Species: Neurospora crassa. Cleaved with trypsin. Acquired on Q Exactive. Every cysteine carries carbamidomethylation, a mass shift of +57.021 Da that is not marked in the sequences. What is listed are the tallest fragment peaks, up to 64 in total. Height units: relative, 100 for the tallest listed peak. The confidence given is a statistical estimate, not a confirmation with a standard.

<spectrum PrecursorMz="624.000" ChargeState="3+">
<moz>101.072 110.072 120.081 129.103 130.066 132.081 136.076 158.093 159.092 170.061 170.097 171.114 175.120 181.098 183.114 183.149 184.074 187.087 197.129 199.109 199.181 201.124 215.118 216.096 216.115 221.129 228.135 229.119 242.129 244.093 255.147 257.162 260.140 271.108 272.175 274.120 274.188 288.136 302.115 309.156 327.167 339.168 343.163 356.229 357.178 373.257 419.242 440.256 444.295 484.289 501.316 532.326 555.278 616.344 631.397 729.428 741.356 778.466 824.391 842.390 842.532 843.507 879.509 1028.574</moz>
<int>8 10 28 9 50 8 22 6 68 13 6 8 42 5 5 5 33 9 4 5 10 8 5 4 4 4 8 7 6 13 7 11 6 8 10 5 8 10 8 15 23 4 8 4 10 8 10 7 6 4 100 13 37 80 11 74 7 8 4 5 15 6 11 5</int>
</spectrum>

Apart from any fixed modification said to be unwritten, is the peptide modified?
The answer is no.

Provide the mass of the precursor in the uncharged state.
1868.978 Da, the result of (m/z minus 1.00728) times 3.

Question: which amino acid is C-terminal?
R, that is, arginine.

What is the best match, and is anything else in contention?
WTPTQLDWIIDGAVVR (firm)

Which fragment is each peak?
101.072 imm Q; 158.093 y1-NH3; 159.092 imm W; 171.114 int(AV); 175.120 y1; 181.098 int(TP-H2O); 199.109 int(TP); 201.124 int(LD-CO); 228.135 int(GAV); 229.119 int(LD); 244.093 int(DGA); 257.162 y2-NH3; 260.140 a2; 274.120 int(DW-CO); 274.188 y2; 288.136 b2; 302.115 int(DW); 309.156 int(PTQ-H2O); 327.167 int(PTQ); 343.163 int(DGAV); 356.229 y3-NH3; 357.178 int(QLD); 373.257 y3; 444.295 y4; 484.289 y5-NH3; 501.316 y5; 555.278 int(PTQLD); 616.344 y6; 729.428 y7; 741.356 int(PTQLDW); 824.391 b7-H2O